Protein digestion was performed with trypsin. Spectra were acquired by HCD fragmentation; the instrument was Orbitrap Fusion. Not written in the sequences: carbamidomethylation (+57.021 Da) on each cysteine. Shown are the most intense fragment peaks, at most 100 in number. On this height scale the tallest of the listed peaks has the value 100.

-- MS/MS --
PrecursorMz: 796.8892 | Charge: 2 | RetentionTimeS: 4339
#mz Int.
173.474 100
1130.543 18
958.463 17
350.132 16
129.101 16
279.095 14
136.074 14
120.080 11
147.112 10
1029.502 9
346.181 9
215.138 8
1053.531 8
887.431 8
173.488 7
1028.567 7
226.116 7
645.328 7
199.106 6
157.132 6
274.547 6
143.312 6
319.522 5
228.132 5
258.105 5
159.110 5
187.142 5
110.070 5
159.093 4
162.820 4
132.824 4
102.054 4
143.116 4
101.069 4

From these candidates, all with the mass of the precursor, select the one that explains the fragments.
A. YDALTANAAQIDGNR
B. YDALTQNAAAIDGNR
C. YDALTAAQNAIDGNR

It's C: YDALTAAQNAIDGNR.

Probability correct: 99%
Interpreted peaks: {"1130.54": "y(11)", "958.46": "y(9)", "350.13": "b(3)", "279.10": "b(2)", "136.07": "immonium Y", "1029.50": "y(10)", "346.18": "y(3)", "887.43": "y(8)", "645.33": "y(6)", "101.07": "immonium Q"}